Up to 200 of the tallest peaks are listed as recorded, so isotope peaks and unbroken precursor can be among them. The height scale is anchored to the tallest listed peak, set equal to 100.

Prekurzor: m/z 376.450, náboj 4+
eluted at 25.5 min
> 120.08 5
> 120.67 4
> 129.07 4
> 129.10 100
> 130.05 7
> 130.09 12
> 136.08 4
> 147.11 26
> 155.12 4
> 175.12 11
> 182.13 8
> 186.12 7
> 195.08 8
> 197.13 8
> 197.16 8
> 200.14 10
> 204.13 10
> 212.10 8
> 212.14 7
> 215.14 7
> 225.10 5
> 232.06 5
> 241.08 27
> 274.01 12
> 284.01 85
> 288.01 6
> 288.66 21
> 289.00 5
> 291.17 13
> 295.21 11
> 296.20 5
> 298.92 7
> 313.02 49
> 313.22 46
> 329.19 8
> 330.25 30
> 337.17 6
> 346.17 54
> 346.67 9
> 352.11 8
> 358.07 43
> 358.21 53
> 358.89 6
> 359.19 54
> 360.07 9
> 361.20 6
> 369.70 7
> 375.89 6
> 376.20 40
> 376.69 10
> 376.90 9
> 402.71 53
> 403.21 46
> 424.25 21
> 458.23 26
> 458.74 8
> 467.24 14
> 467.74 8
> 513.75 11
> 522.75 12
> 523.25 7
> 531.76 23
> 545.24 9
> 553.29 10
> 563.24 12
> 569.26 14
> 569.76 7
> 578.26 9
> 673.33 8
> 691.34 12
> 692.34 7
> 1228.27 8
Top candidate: KALQEEIDRESGK
Est. probability: 99%
Not ruled out: none in contention
Modifications: none
Formula: C62H107N19O24
Calculated monoisotopic mass: 1501.7736 Da
Intensity explained: 48%
Backbone bonds with an ion: 10 of 12
Protein match: Lysine-rich nucleolar protein 1 (KNOP1, Q1ED39)
Protein's organism: Homo sapiens
Order taken from the database: K1-A2, R9-E10
Fragment ions:
- y1-18, 129.10
- y6^2, 346.17
- y7^2, 402.71
- y7^2 isotope, 403.21
- b3, 313.22
- y8-18^2, 458.23
- y1, 147.11
- y9^2, 531.76
- b4-17, 424.25
- y5^2, 288.66
- y8^2, 467.24
- y3, 291.17
- y9-18^2, 522.75
- y6, 691.34
- y1-17, 130.09
- b3-18, 295.21
- b2, 200.14
- b5-17, 553.29
- y2, 204.13
- y6^2 isotope, 346.67
- y8-18^2 isotope, 458.74
- y6-18, 673.33
- b2-18, 182.13
- y8^2 isotope, 467.74
- y2-18, 186.12
- y9-18^2 isotope, 523.25
- y6 isotope, 692.34
- b4-18^2, 212.14
- y6-18^2, 337.17
- b3-17, 296.20

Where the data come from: Species sampled: Homo sapiens. Digestion was done with trypsin. Which fragmentation method? HCD.